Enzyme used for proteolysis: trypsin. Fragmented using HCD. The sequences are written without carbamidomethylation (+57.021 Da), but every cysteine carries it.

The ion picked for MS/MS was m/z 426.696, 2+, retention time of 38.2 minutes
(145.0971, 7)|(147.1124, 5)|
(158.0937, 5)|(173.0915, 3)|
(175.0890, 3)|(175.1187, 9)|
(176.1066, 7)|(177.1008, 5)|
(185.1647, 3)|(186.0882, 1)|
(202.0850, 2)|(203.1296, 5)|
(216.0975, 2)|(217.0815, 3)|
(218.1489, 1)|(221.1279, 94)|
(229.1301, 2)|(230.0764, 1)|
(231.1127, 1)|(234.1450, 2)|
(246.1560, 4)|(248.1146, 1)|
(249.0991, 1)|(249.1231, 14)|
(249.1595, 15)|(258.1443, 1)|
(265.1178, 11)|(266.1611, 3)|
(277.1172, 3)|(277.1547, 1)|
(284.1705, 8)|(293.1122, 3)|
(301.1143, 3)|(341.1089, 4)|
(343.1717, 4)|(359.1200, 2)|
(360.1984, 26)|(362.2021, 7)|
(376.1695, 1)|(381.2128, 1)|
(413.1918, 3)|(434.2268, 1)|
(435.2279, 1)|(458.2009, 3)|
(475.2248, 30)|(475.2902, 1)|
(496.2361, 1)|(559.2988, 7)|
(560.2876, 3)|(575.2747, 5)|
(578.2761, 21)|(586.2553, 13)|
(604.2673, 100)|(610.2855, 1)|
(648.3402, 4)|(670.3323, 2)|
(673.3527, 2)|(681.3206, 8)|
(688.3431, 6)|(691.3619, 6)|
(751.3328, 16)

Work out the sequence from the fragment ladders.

Taking the precursor at m/z 426.696 with its charge of 2+, we get a neutral mass of 851.377 Da.

y ladder from the C-terminus, baseline water + proton = 19.018:
y1 175.1187: +156.1009 = R
y2 246.1560: +71.0373 = A
y3 360.1984: +114.0424 = N
y4 475.2248: +115.0264 = D
y5 604.2673: +129.0425 = E
y6 751.3328: +147.0655 = F
Going from the last y ion to the whole peptide (MH+): 101.05 = T

With a calculated mass of 851.377 Da, TFEDNAR is the matched peptide.

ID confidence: 99%
Peaks accounted for: 158.09 y1-NH3; 175.12 y1; 186.09 int. NA; 221.13 a2; 229.13 y2-NH3; 230.08 int. DN; 231.11 b2-H2O; 246.16 y2; 249.12 b2; 277.12 int. FE; 301.11 int. DNA; 341.11 int. EDN-H2O; 343.17 y3-NH3; 359.12 int. EDN; 360.20 y3; 376.17 y6++; 458.20 y4-NH3; 475.22 y4; 586.26 y5-H2O; 604.27 y5; 751.33 y6